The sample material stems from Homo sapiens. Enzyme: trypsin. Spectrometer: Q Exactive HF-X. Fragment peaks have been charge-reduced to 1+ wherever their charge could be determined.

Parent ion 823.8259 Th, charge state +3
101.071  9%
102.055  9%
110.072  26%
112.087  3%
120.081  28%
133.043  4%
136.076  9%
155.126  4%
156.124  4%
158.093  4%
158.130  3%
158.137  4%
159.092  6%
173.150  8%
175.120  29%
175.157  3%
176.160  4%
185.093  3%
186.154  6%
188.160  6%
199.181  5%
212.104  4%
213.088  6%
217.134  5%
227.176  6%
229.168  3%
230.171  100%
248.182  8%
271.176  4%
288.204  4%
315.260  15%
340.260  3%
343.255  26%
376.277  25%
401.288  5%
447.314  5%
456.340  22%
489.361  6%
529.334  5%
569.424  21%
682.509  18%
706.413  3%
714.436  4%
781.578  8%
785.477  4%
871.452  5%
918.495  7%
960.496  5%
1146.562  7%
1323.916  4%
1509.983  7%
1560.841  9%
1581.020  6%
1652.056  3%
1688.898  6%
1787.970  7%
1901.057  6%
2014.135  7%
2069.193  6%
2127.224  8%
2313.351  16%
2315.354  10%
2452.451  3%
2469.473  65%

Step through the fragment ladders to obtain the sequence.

Precursor m/z 823.8259, charge 3+, neutral mass 2468.456 Da.

y-ion ladder, read starting at the C-terminus, from H2O plus a proton (19.018):
y1 175.120: +156.102 = R
y2 288.204: +113.084 = L/I
y3 401.288: +113.084 = L/I
y? 960.496: +559.208 = a stretch of undetermined residues
y? 1146.562: +186.066 = a gap (could be W, or A + D, or E + G, in either order)
y? 1560.841: +414.279 = a gap (could be G + K(+229.16), in either order)
y? 1688.898: +128.057 = Q
y? 1787.970: +99.072 = V
y? 1901.057: +113.087 = L/I
y? 2014.135: +113.078 = L/I
y? 2127.224: +113.089 = L/I
From the last y ion to the intact peptide (MH+): 342.24 = L/I with the terminal +229.16

The b-ion series, read from the N-terminus, with a start of 1.007 (one proton):
b1 343.255: +342.248 = L/I with the terminal +229.16
b2 456.340: +113.085 = L/I
b3 569.424: +113.084 = L/I
b4 682.509: +113.085 = L/I
b5 781.578: +99.069 = V
b? 1323.916: +542.338 = a stretch of undetermined residues
b? 1509.983: +186.067 = a gap (could be W, or A + D, or E + G, in either order)
b? 1581.020: +71.037 = A
b? 1652.056: +71.036 = A
b? 2069.193: +417.137 = a stretch of undetermined residues
Between the last b ion and the whole peptide (MH+ - H2O): 382.26 = a stretch of undetermined residues

Partial sequence: [+229.1629]-LLLLVQ<gap 414.279><gap 186.067>AA<gap 417.137>LLR. L is written for L/I.

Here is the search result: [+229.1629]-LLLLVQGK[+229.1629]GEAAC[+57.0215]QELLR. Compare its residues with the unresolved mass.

GK[+229.1629] accounts for the 414.279 gap (calc. 414.279).
GE accounts for the 186.067 gap (calc. 186.064).
C[+57.0215]QE accounts for the 417.137 gap (calc. 417.132).
Peptide mass: 2468.455 Da (calculated).

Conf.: secure
Ions assigned:
cleaved tag: 230.17
precursor: 2469.47
y_1: 175.12
b_1: 343.26
b_2: 456.34
b_3: 569.42
b_4: 682.51
a_1: 315.26
immonium Q: 101.07
y_12: 1560.84
immonium E: 102.06
y_17: 2127.22
b_5: 781.58
y_14: 1787.97
y_16: 2014.14
y_10: 1146.56
b_10: 1509.98
y_15: 1901.06
y_13: 1688.90
b_15: 2069.19
b_11: 1581.02
y_3: 401.29
y_8: 960.50
y_7-H2O: 871.45
y_1-NH3: 158.09
y_2: 288.20
b_8: 1323.92
immonium C(cam): 133.04
y_2-NH3: 271.18
b_12: 1652.06
immonium R-NH3: 112.09
int. LLL: 340.26